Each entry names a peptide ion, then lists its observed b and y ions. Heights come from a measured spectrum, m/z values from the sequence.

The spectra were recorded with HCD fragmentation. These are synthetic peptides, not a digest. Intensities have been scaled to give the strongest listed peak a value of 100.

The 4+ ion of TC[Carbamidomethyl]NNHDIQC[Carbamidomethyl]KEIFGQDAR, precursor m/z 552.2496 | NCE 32
[175.12,17.0] [y1]
[181.10,3.0] [y3 2+]
[245.12,2.0] [y4 2+]
[246.16,88.0] [y2]
[262.09,17.0] [b2]
[314.12,1.0] [b5 2+]
[347.17,5.0] [y6 2+]
[361.18,26.0] [y3]
[371.63,13.0] [b6 2+]
[467.53,5.0] [b11 3+]
[489.24,19.0] [y4]
[492.20,4.0] [b8 2+]
[505.22,2.0] [b12 3+]
[532.28,8.0] [y9 2+]
[546.26,100.0] [y5]
[612.30,10.0] [y10 2+]
[648.97,16.0] [y16 3+]
[676.32,16.0] [y11 2+]
[693.33,81.0] [y6]
[700.79,26.0] [b11 2+]
[702.31,21.0] [y17 3+]
[732.87,8.0] [y12 2+]
[790.38,10.0] [y13 2+]
[806.42,32.0] [y7]
[855.34,6.0] [b7]
[858.91,5.0] [y14 2+]
[935.46,18.0] [y8]
[983.40,8.0] [b8]
[1063.55,4.0] [y9]
[1143.43,7.0] [b9]

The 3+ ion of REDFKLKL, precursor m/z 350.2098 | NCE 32
[132.10,12.0] [y1]
[260.20,23.0] [y2]
[286.15,13.0] [b2]
[324.73,5.0] [y5 2+]
[373.28,10.0] [y3]
[395.22,6.0] [b6 2+]
[401.18,100.0] [b3]
[501.38,11.0] [y4]
[548.25,10.0] [b4]
[676.34,15.0] [b5]
[789.43,2.0] [b6]

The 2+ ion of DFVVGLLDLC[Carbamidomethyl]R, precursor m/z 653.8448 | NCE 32
[175.12,6.0] [y1]
[263.10,86.0] [b2]
[335.15,5.0] [y2]
[362.17,44.0] [b3]
[448.23,16.0] [y3]
[461.24,3.0] [b4]
[518.26,4.0] [b5]
[563.26,20.0] [y4]
[631.34,3.0] [b6]
[676.34,29.0] [y5]
[789.43,14.0] [y6]
[846.45,100.0] [y7]
[945.52,68.0] [y8]
[1044.59,11.0] [y9]

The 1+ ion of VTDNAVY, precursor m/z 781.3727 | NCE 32
[201.12,15.0] [b2]
[281.15,7.0] [y2]
[316.15,7.0] [b3]
[430.19,21.0] [b4]
[501.23,100.0] [b5]
[600.30,13.0] [b6]

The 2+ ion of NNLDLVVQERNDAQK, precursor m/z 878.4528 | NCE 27
[147.11,15.0] [y1]
[229.09,56.0] [b2]
[275.17,13.0] [y2]
[342.18,26.0] [b3]
[346.21,40.0] [y3]
[457.20,53.0] [b4]
[461.24,5.0] [y4]
[570.29,30.0] [b5]
[575.28,8.0] [y5]
[593.81,4.0] [y10 2+]
[650.35,57.0] [y11 2+]
[669.36,29.0] [b6]
[707.87,17.0] [y12 2+]
[731.38,19.0] [y6]
[764.41,32.0] [y13 2+]
[768.43,12.0] [b7]
[805.40,11.0] [b14 2+]
[821.43,20.0] [y14 2+]
[860.42,25.0] [y7]
[988.48,49.0] [y8]
[1025.53,5.0] [b9]
[1087.55,100.0] [y9]
[1181.63,4.0] [b10]
[1186.62,55.0] [y10]
[1299.70,40.0] [y11]
[1410.70,41.0] [b12]
[1414.73,47.0] [y12]
[1481.73,31.0] [b13]
[1527.81,9.0] [y13]
[1609.79,20.0] [b14]

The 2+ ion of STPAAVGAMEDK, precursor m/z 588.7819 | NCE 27
[189.09,6.0] [b2]
[262.14,2.0] [y2]
[494.74,100.0] [y10 2+]
[522.22,1.0] [y4]
[593.26,2.0] [y5]
[650.28,13.0] [y6]
[749.35,7.0] [y7]
[820.39,11.0] [y8]
[891.42,6.0] [y9]
[988.48,13.0] [y10]

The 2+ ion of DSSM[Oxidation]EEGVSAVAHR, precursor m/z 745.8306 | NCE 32
[175.12,34.0] [y1]
[290.10,7.0] [b3]
[312.18,22.0] [y2]
[383.21,46.0] [y3]
[437.13,8.0] [b4]
[482.28,13.0] [y4]
[553.32,24.0] [y5]
[566.18,10.0] [b5]
[601.29,10.0] [y11 2+]
[640.35,97.0] [y6]
[644.80,13.0] [y12 2+]
[695.22,4.0] [b6]
[739.42,13.0] [y7]
[752.24,7.0] [b7]
[796.44,100.0] [y8]
[925.48,55.0] [y9]
[1054.53,56.0] [y10]

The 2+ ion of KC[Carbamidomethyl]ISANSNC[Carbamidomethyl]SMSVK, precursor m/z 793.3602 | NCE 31
[147.11,31.2] [y1]
[246.18,12.5] [y2]
[289.13,25.0] [b2]
[333.21,25.0] [y3]
[402.22,25.0] [b3]
[464.25,6.2] [y4]
[560.29,12.5] [b5]
[825.36,12.5] [y7]
[912.39,25.0] [y8]
[1026.43,37.5] [y9]
[1097.47,37.5] [y10]
[1184.50,100.0] [y11]
[1297.59,62.5] [y12]
[1439.61,6.2] [b13]
[1457.62,43.8] [y13]

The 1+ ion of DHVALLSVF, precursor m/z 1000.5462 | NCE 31
[253.09,63.0] [b2]
[352.16,72.0] [b3]
[423.20,100.0] [b4]
[536.28,92.0] [b5]
[649.37,42.0] [b6]
[736.40,15.0] [b7]

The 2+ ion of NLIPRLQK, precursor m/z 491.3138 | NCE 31
[147.11,3.0] [y1]
[228.13,41.0] [b2]
[321.21,4.0] [y5 2+]
[341.22,14.0] [b3]
[377.75,7.0] [y6 2+]
[434.29,1.0] [y7 2+]
[641.41,100.0] [y5]
[754.49,35.0] [y6]
[835.51,3.0] [b7]
[867.58,2.0] [y7]

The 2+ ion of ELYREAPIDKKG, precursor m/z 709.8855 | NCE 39
[204.13,83.0] [y2]
[243.13,13.0] [b2]
[332.23,30.0] [y3]
[381.69,3.0] [b6 2+]
[447.26,6.0] [y4]
[562.30,19.0] [b4]
[672.37,4.0] [b11 2+]
[691.34,18.0] [b5]
[762.38,43.0] [b6]
[859.43,6.0] [b7]
[972.51,18.0] [b8]
[1087.54,100.0] [b9]
[1215.64,21.0] [b10]

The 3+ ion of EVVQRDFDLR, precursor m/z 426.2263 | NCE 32
[175.12,53.0] [y1]
[229.12,2.0] [b2]
[288.20,89.0] [y2]
[403.23,15.0] [y3]
[411.22,32.0] [y6 2+]
[475.25,86.0] [y7 2+]
[524.78,100.0] [y8 2+]
[550.30,13.0] [y4]
[574.31,15.0] [y9 2+]
[665.33,11.0] [y5]
[874.44,3.0] [b7]

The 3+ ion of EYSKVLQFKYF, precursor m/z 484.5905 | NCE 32
[166.09,100.0] [y1]
[329.15,87.9] [y2]
[457.24,93.9] [y3]
[536.81,9.1] [y8 2+]
[580.33,39.4] [y9 2+]
[604.31,90.9] [y4]
[732.37,39.4] [y5]
[845.46,21.2] [y6]
[944.52,12.1] [y7]

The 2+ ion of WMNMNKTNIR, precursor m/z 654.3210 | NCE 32
[175.12,22.0] [y1]
[288.20,7.0] [y2]
[318.13,24.0] [b2]
[373.22,3.0] [y6 2+]
[402.25,11.0] [y3]
[432.17,24.0] [b3]
[438.74,6.0] [y7 2+]
[495.76,45.0] [y8 2+]
[503.29,39.0] [y4]
[561.28,50.0] [y9 2+]
[563.21,5.0] [b4]
[631.39,23.0] [y5]
[745.43,50.0] [y6]
[876.47,35.0] [y7]
[906.40,1.0] [b7]
[990.51,100.0] [y8]
[1121.56,25.0] [y9]
[1133.52,9.0] [b9]